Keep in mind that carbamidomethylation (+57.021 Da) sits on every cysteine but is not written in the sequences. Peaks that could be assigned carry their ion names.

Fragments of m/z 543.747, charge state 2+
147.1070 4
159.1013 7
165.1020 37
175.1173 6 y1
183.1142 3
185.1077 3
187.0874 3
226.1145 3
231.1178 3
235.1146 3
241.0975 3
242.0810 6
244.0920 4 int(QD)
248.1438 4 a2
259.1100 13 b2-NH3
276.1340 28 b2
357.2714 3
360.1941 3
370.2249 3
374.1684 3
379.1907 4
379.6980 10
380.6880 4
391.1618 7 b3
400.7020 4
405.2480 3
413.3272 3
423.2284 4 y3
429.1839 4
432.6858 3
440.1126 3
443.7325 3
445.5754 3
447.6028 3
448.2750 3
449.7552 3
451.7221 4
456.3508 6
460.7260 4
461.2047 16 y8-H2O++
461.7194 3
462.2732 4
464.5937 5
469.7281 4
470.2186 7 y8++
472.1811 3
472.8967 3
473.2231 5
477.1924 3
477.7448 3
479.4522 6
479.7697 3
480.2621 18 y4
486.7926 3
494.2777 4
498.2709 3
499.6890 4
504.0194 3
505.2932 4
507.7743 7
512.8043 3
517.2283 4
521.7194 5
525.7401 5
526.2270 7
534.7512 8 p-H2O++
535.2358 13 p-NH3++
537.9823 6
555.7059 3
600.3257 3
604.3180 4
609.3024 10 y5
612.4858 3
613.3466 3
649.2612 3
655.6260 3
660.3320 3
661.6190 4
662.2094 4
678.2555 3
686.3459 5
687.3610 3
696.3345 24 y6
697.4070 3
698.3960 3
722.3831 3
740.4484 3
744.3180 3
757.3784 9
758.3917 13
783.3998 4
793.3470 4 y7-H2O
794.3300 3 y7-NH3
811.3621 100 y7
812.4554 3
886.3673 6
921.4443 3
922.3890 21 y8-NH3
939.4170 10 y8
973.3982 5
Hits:
- FQDSEGFTR (0.99)
PTMs: none
Chemical formula: C47H67N13O17
Monoisotopic mass: 1085.4778 Da
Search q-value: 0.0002
Protein match: AP2 domain transcription factor AP2XII-1 (AP2XII1, S8EQW3)
Protein positions: 807-815
Taxon: Toxoplasma gondii
Residues whose order the peaks leave open: F7-T8

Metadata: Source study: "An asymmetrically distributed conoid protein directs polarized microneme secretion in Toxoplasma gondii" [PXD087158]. The sample was taken from Toxoplasma gondii ME49. Experimental condition: extract: streptavidin enrichment of biotinylated proteins, in-gel tryptic digest. Peptides were produced with trypsin as the protease.